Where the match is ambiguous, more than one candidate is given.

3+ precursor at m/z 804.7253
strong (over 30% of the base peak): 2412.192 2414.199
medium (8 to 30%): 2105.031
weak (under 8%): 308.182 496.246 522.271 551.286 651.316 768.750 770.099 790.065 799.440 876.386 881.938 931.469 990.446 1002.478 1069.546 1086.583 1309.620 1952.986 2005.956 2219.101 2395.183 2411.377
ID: [Carbamidomethyl]-HLVDEPQNLIKQNC[Carbamidomethyl]DQFEK
Probability correct: 25%
Could also be: H[Carbamidomethyl]LVDEPQNLIKQNC[Carbamidomethyl]DQFEK, 10%; something unlisted, 65%
These differ only in where the modification sits.
Observed mass: 2411.154 Da
Marked peaks (top candidate):
b4	522.271
y4	551.286
b5	651.316
b15^2+	931.469
b8	990.446
y10	1309.620
y16	2005.956
y17	2105.031
p	2412.192

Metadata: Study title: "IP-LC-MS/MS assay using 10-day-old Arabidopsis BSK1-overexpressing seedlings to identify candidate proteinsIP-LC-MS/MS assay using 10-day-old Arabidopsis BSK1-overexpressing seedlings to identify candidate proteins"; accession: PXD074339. Biological source: Arabidopsis thaliana. Experimental condition: material: seedlings; time: 10 days; extract: anti-GFP immunoprecipitation. Protease used: trypsin. Mass spectrometer timsTOF Pro, fragmentation CID.